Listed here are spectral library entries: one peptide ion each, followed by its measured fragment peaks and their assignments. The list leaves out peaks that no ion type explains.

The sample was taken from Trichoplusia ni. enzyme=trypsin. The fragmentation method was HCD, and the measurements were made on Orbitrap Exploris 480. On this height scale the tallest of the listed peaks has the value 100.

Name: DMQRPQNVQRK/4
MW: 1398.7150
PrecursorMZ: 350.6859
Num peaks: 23
129.103 16 y1-H2O
130.087 16 y1-NH3
147.114 15 y1
219.081 99 a2
229.066 8 b2-H2O
265.676 15 y4 2+
303.215 13 y2
342.538 16 y8 3+
378.216 8 y6-NH3 2+
382.222 22 internal QRP
385.224 32 y9 3+
414.247 15 y3-NH3
431.275 100 y3
435.254 27 y7 2+
496.264 15 internal RPQN
510.280 19 internal QRPQ
530.343 39 y4
568.821 64 y9-NH3 2+
577.334 27 y9 2+
627.366 12 y5-NH3
644.392 27 y5
772.447 8 y6
869.502 10 y7
Estimated probability: 99%

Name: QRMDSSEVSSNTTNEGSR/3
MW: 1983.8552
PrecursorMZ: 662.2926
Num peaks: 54
147.078 4 internal SS-CO
157.062 4 internal SS-H2O
175.073 3 internal SS
175.120 6 y1
187.109 3 internal VS
199.073 4 internal SE-H2O
202.084 5 internal SN
216.100 5 y4-NH3 2+
217.083 2 internal SE
262.153 2 y2
319.175 16 y3
344.151 3 b6-H2O 2+
408.672 7 b7-H2O 2+
417.677 11 b7 2+
430.701 4 y8-H2O 2+
431.195 4 y4-NH3
448.219 8 y4
467.211 3 b8 2+
474.215 2 y9-H2O 2+
474.710 4 y9-NH3 2+
501.723 3 b9-H2O 2+
502.222 3 b9-H2O 2+ isotope
514.215 2 b4-NH3
531.237 9 b4
545.236 4 y5-NH3
562.261 18 y5
618.271 8 b5
677.312 2 a6
687.292 7 b6-H2O
705.303 13 b6
746.350 3 y7-H2O
764.359 27 y7
806.353 11 a7
816.338 5 b7-H2O
834.347 100 b7
860.388 6 y8-H2O
861.377 10 y8-NH3
878.403 26 y8
905.420 9 a8
933.416 20 b8
947.424 6 y9-H2O
948.411 9 y9-NH3
965.435 21 y9
992.455 3 a9
1002.438 6 b9-H2O
1020.452 8 b9
1034.456 8 y10-H2O
1035.446 15 y10-NH3
1052.468 28 y10
1079.484 3 a10
1089.477 4 b10-H2O
1107.486 4 b10
1151.539 3 y11
1221.532 3 b11
Estimated probability: 90%
Next best: RQMDSSEVSSNTTNEGSR [10%]